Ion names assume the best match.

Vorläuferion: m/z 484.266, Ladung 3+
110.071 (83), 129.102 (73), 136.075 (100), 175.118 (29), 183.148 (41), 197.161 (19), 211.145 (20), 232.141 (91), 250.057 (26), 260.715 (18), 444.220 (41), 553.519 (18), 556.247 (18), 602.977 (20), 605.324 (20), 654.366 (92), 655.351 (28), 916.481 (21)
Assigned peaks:
- 175.118: y(1)+ +R
- 232.141: y(2)+ +G
- 444.220: y(4)+ +PD
- 654.366: y(6)+ +PL
- 183.148: internal-PL-CO
- 211.145: internal-PL
- 110.071: imm(H)
Hits:
#1 KLMSTVHPLPDGR, strong
Calculated mass: 1449.7762 Da
Intensity explained: 52%
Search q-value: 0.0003
Organism: Streptococcus pneumoniae
Neutral mass: 1449.776 Da
Stretches of unproven order: K1-H7, P8-L9, P10-D11

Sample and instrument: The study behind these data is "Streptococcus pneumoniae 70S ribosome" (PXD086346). Taxon: Streptococcus pneumoniae TIGR4. Experimental condition: strain: TIGR4; material: purified 70S ribosome; extract: in-gel trypsin digest, three gel slices. The proteins underwent trypsin digestion. Recorded on Q Exactive HF.